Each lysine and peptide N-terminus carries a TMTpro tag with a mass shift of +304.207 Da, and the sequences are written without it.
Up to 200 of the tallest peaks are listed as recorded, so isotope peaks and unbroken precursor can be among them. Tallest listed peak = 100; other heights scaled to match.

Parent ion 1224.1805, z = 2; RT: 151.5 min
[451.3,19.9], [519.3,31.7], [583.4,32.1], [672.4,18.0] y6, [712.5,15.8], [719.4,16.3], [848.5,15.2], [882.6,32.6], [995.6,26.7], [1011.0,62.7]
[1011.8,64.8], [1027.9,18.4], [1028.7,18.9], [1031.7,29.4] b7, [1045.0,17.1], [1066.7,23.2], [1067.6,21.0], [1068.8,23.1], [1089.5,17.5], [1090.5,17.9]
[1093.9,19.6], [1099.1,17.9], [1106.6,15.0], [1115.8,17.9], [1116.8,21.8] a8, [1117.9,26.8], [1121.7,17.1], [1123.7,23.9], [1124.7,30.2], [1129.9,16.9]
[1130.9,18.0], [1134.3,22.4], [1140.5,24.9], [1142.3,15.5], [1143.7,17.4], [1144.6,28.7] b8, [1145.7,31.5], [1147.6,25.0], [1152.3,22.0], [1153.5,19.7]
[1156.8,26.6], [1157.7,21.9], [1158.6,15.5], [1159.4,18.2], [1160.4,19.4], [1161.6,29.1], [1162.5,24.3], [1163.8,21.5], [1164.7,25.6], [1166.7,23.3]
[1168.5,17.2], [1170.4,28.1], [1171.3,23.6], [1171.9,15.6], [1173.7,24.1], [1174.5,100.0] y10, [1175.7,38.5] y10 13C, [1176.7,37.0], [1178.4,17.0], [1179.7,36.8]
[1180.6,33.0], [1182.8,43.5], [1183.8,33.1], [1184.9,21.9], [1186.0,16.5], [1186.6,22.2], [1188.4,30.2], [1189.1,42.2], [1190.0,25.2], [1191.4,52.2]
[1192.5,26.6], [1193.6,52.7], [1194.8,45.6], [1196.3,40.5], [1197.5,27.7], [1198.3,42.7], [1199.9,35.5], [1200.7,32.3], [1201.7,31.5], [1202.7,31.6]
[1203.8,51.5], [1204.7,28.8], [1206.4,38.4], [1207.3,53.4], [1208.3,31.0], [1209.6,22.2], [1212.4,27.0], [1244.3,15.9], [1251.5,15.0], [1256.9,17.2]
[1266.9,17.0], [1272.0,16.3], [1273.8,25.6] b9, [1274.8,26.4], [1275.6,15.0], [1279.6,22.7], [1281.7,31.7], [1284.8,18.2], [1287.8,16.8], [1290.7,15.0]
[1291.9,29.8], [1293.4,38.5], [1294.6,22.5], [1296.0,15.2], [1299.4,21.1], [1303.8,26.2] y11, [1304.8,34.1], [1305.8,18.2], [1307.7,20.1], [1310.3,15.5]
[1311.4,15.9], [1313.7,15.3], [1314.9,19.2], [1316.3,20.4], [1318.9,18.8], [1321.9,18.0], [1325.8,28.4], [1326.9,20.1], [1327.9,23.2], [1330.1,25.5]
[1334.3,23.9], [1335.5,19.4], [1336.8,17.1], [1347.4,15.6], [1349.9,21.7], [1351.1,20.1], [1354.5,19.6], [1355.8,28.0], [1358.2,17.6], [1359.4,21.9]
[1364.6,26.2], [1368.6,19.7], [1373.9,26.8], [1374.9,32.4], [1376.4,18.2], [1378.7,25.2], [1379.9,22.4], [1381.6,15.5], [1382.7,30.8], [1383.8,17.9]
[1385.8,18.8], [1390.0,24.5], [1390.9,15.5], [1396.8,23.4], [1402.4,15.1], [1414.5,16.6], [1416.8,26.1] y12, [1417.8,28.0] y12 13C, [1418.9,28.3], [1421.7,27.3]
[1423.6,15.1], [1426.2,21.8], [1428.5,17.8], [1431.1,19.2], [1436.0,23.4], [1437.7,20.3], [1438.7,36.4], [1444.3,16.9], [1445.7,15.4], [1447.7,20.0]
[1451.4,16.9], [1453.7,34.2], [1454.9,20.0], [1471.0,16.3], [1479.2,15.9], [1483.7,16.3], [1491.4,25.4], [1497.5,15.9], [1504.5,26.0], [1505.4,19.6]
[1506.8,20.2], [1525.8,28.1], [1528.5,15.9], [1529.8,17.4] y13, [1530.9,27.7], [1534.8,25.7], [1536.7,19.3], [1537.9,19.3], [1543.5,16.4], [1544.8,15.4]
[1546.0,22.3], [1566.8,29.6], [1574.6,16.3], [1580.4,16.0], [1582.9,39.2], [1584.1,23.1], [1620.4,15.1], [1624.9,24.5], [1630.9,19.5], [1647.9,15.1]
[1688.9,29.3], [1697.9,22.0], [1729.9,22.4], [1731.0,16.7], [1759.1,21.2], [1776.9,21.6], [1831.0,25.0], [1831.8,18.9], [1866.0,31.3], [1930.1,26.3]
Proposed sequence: LNSNNALIEFLLEGTPEIR (60%) or another sequence or form (40%)
Precursor neutral mass: 2446.346 Da

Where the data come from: Sample species: Homo sapiens. Conditions of this sample: strain: HEK293T; material: cultured cells; extract: AHA-labelled newly synthesized proteins, streptavidin enrichment. For digestion, trypsin was used. Tandem mass spectra were obtained on Orbitrap Fusion Lumos by means of CID fragmentation. Fragment tolerance: 0.5 m/z.